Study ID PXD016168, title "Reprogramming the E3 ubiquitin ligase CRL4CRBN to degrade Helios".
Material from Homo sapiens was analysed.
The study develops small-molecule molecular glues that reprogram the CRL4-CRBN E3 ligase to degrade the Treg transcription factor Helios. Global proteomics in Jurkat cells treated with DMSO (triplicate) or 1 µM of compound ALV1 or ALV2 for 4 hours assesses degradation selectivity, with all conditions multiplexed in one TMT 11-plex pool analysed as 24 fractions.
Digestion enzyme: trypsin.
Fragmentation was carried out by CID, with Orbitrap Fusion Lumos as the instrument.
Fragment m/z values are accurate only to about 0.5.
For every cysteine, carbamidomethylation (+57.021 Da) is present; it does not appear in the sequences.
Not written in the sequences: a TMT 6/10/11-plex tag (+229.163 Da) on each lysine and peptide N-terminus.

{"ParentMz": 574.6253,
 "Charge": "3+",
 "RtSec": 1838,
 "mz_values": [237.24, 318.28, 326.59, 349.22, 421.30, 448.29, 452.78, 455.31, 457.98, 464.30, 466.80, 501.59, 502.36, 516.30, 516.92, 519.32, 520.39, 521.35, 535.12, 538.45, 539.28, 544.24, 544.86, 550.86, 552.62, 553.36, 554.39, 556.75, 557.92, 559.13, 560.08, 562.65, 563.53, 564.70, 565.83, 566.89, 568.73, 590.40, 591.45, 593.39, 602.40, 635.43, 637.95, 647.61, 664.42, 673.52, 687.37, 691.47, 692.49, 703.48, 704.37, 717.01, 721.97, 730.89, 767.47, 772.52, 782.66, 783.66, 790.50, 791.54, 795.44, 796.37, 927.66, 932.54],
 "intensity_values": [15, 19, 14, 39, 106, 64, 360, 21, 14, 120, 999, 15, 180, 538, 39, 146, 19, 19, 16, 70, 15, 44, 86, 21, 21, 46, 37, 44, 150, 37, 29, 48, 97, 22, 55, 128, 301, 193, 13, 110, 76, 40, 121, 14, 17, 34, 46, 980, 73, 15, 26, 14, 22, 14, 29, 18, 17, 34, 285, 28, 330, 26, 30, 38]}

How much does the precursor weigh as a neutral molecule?
The calculation (m/z − 1.00728) × 3 returns 1720.854 Da.

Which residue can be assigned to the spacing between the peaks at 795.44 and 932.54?
The separation is 137.10, consistent with histidine (H) at residue mass 137.06.

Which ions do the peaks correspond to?
- y3, 349.22
- y4, 448.29
- b2 or y9^2+, 464.30
- b7^2+, 466.80
- y5-17, 502.36
- b8^2+, 516.30
- y5, 519.32
- y5 isotope, 520.39
- y10^2+, 544.24
- b9-18^2+, 557.92
- b9^2+, 566.89
- precursor-18^3+, 568.73
- y6, 590.40
- y6 isotope, 591.45
- b10-18^2+, 593.39
- b10^2+, 602.40
- b5, 635.43
- b11^2+, 637.95
- b12^2+, 687.37
- y7, 691.47
- y7 isotope, 692.49
- a6, 767.47
- y8, 790.50
- y8 isotope, 791.54
- b6, 795.44
- b6 isotope, 796.37
- y9, 927.66
- b7, 932.54

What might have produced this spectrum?
SFGGGCHVTAAVSSR, 99%

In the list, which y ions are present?
y3, y4, y5, y6, y7, y8, y9 and y10.